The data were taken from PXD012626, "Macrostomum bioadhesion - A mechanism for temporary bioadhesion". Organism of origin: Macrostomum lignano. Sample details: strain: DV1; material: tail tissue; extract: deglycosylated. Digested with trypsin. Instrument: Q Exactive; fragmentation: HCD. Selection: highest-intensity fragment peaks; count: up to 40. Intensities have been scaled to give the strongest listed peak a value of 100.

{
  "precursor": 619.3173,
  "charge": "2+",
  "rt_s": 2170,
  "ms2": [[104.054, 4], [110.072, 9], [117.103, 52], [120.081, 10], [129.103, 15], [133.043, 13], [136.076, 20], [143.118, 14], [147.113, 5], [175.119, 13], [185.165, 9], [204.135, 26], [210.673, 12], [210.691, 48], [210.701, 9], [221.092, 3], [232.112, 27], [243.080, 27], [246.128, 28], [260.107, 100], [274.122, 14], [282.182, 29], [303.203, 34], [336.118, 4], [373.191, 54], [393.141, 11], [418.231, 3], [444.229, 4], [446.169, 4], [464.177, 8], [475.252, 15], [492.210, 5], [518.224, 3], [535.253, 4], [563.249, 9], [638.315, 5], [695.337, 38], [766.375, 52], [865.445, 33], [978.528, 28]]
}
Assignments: 147.113 = y1; 204.135 = y2; 303.203 = y3; 418.231 = y4; 475.252 = y5; 638.315 = y6; 695.337 = y7; 766.375 = y8; 865.445 = y9; 978.528 = y10; 260.107 = b2; 373.191 = b3; 129.103 = y1-H2O; 232.112 = a2; 221.092 = GY internal; 246.128 = C(cam)L-CO internal; 274.122 = C(cam)L internal; 336.118 = YGD internal; 393.141 = GYGD internal; 444.229 = C(cam)LVA internal; 133.043 = Imm-C(cam); 136.076 = Imm-Y
Sequence: VC(cam)LVAGYGDVGK
Probability: 99%
Elemental formula: C54H88N14O17S
Calculated monoisotopic mass: 1236.6173 Da
Mass error: +2.3 ppm
Intensity explained: 66%
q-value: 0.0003
Observed mass: 1236.620 Da